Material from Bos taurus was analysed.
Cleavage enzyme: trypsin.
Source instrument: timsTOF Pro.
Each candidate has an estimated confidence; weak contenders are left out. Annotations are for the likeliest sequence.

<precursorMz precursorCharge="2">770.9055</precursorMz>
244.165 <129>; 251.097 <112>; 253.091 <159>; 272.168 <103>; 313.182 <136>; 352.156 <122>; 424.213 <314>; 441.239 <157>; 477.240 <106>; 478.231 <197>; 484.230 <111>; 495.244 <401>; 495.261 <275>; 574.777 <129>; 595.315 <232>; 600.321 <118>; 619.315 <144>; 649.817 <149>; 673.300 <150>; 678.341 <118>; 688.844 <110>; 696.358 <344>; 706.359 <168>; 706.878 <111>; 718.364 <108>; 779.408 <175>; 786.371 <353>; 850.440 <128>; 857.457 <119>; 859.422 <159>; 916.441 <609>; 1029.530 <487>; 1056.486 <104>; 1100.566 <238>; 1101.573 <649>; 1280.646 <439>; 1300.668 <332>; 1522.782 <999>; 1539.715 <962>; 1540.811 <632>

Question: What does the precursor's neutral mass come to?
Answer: 1539.796 Da, from (m/z − 1.00728) × 2.

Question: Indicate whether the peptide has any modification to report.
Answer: Negative.

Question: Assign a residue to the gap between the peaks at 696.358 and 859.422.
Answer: Observed difference: 163.064. Matching residue: tyrosine (Y). Residue mass: 163.063.

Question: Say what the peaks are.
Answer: 244.17 [y2 +PK], 595.32 [y5 +VHD], 696.36 [y6 +T], 859.42 [y7 +Y], 916.44 [y8 +G], 1029.53 [y9 +L], 1100.57 [y10 +A], 706.88 [y13 2+ +LAQ], 313.18 [b3 +QLA], 441.24 [b4 +Q], 478.23 [y4-H2O], 678.34 [y6-H2O], 424.21 [b4-NH3], 495.26 [b5-NH3], 688.84 [b13-H2O 2+], 352.16 [VHD internal]

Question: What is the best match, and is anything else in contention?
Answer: {"QLAQALGYTVHDPK": "almost certain, 99%"}

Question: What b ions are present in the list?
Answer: b3 and b4.